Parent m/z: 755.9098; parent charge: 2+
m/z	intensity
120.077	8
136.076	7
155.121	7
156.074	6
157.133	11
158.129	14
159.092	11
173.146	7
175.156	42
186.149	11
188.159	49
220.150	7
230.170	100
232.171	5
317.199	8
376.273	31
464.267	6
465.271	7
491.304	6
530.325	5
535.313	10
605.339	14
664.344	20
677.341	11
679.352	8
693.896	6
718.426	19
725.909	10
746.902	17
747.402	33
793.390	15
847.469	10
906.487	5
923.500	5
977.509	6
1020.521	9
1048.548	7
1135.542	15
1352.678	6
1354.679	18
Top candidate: [TMT6plex]-SFAEELNDK[TMT6plex], probability 99%
PTMs: a TMT 6/10/11-plex tag on the N-terminus and a TMT 6/10/11-plex tag on K9
Monoisotopic mass: 1509.8081 Da
Precursor error: -2.0 ppm
Explained intensity: 54%
Protein: VID27 domain-containing protein (HaLaN_05945, A0A699YUY0)
Protein positions: 116-124
Observed mass: 1509.805 Da
Residues the ladder does not order: none
Peak assignments: intact tag = 230.17, prec-NH3^2+ = 747.40, y1 = 376.27, b4 = 664.34, y4 = 718.43, prec-H2O^2+ = 746.90, b8 = 1135.54, b5 = 793.39, y3 = 605.34, b3 = 535.31, y5 = 847.47, b7 = 1020.52, b1 = 317.20, y2 = 491.30, b2 = 464.27, b6 = 906.49

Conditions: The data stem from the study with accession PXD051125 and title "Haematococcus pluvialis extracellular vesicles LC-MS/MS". Conditions of this sample: organism: Haematococcus pluvialis; material: extracellular vesicles from culture medium; treatment: high light (350 µmol/m2/s) and sodium acetate (45 mM) stress; extract: exosome protein extraction kit, tryptic peptides; method: TMT labelling, HPLC fractionation, LC-MS/MS. Protease: trypsin.